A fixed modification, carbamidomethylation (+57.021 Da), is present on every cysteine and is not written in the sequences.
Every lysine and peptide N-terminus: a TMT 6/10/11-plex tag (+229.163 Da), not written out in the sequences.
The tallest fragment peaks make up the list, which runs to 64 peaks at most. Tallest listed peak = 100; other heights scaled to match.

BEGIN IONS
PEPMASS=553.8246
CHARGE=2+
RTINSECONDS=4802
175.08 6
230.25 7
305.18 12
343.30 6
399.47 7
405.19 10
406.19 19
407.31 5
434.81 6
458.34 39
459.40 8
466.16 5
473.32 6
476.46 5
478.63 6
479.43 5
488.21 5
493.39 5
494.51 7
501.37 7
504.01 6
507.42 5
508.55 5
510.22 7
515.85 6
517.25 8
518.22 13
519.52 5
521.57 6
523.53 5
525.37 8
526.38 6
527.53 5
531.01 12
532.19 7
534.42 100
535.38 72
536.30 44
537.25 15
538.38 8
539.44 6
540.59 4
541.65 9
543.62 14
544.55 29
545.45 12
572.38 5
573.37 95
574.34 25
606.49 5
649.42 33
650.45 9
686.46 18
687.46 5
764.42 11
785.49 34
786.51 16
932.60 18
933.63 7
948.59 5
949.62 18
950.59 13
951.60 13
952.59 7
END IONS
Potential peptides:
* LDN[Deamidated]LVFR (confidence 0.99)
PTMs: deamidation on N3
Formula: C48[13C]4H84N11[15N]O14
Mass error: +1.1 ppm
Backbone bonds with an ion: 6 of 6
Protein: Small ribosomal subunit protein uS4 (rpsD, Q31N52)
Residues: 92-98
Organism: Synechococcus elongatus
Neutral mass: 1105.635 Da
Fragment assignments:
ion	m/z
y1	175.08
y2-NH3	305.18
b1	343.30
b2	458.34
b2 M+1	459.40
y4	534.42
b3	573.37
b3 M+1	574.34
y5	649.42
y5 M+1	650.45
b4	686.46
b4 M+1	687.46
y6	764.42
b5	785.49
b5 M+1	786.51
b6	932.60
b6 M+1	933.63

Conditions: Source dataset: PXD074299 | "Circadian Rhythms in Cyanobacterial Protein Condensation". The sample analysed here came from Synechococcus elongatus PCC 7942 = FACHB-805. Protein digestion was performed with trypsin. Setup: Orbitrap Fusion Lumos, CID. Fragments were measured at unit resolution, so match them within 0.5 m/z.